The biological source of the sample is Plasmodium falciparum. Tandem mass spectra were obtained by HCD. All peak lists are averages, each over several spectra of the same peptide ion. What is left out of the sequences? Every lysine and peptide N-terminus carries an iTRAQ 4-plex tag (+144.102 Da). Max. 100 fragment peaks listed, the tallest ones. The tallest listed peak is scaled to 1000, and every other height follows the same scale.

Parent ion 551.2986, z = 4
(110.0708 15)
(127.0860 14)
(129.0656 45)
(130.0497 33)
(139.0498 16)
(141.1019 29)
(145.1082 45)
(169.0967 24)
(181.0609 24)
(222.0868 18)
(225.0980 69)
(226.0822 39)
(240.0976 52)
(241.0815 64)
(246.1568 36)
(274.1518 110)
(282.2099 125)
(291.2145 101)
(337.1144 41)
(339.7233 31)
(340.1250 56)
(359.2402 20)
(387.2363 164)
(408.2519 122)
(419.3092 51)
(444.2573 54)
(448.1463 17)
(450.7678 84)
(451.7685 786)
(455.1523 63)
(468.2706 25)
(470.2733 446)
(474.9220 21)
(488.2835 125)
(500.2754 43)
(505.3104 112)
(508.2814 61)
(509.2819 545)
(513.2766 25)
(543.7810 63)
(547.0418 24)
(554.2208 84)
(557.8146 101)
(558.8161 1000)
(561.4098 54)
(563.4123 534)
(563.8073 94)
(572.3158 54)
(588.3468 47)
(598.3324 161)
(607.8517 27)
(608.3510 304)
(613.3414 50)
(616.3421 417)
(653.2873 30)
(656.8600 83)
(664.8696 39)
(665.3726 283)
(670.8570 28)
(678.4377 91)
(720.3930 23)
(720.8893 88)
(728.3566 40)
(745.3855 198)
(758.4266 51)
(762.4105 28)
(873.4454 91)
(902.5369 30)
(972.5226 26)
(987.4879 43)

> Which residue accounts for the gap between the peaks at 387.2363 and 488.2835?
Gap 101.0472: threonine (T), residue mass 101.0477.

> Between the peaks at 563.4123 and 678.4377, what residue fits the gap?
The interval measures 115.0254 and matches aspartate (D), residue mass 115.0269.

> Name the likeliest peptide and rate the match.
ELTQEQNVVDSHDKK 99%

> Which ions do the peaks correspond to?
immonium H = 110.07 | cleaved tag = 145.11 | SH internal = 225.10 | a1 = 246.16 | b1 = 274.15 | y2++ = 282.21 | y1 = 291.21 | y3++ = 339.72 | DSH internal = 340.13 | a2 = 359.24 | b2 = 387.24 | y4++ = 408.25 | y5++ = 451.77 | DSHD internal = 455.15 | b3-H2O = 470.27 | b3 = 488.28 | y6-H2O++ = 500.28 | y6++ = 509.28 | parent-NH3++++ = 547.04 | y7++ = 558.82 | y2 = 563.41 | a4 = 588.35 | b4-H2O = 598.33 | y8++ = 608.35 | b4 = 616.34 | y9-NH3++ = 656.86 | y9++ = 665.37 | y3 = 678.44 | y10-H2O++ = 720.39 | y10-NH3++ = 720.89 | b5-NH3 = 728.36 | b5 = 745.39 | b6 = 873.45 | y5 = 902.54 | b7 = 987.49

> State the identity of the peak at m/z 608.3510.
Ion y8++ is the peak at m/z 608.3510: the last 8 residues (VVDSHDKK), charge 2+.

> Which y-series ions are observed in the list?
y1, y2, y3, y4, y5, y6, y7, y8 and y9.

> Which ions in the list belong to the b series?
b1, b2, b3, b4, b5, b6 and b7.